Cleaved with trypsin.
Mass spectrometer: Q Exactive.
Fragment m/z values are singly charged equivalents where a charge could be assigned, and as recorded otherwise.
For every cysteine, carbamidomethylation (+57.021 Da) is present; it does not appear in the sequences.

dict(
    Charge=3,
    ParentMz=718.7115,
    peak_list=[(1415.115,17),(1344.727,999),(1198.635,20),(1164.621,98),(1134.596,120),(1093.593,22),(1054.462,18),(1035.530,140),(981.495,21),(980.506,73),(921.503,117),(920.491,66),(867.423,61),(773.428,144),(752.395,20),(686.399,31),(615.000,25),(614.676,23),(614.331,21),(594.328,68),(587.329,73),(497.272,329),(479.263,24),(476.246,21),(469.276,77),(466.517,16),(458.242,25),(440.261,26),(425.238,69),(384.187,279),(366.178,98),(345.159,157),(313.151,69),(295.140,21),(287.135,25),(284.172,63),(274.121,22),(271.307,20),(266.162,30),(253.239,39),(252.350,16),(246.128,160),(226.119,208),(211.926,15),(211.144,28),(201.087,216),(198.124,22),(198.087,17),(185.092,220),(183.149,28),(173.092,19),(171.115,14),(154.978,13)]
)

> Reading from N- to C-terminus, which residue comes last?
Lysine (K)

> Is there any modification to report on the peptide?
Yes, the peptide bears acetylation on the N-terminus.

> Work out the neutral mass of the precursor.
The neutral mass is 2153.113 Da, from (m/z − 1.00728) × 3.

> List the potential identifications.
(ac)-AAEPQSAIPIVDFSVFGVHK 99%

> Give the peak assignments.
284.172	y2
440.261	y4
587.329	y5
686.399	y6
773.428	y7
920.491	y8
1035.530	y9
1134.596	y10
1344.727	y12
185.092	b2
266.162	y2-H2O
173.092	internal-AE-CO
183.149	internal-IP-CO
198.124	internal-PQ-CO
201.087	internal-AE
211.144	internal-IP
226.119	internal-PQ
287.135	internal-QSA
295.140	internal-PQS-H2O
313.151	internal-PQS
384.187	internal-PQSA
425.238	internal-PIVD
497.272	internal-PQSAI
594.328	internal-PQSAIP

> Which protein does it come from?
Non-haem dioxygenase N-terminal domain-containing protein (NEMVEDRAFT_v1g219987, A7SZI3), residues 2 to 21; it is shared, with other genes numbering 1.

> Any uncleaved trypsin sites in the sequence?
There are none.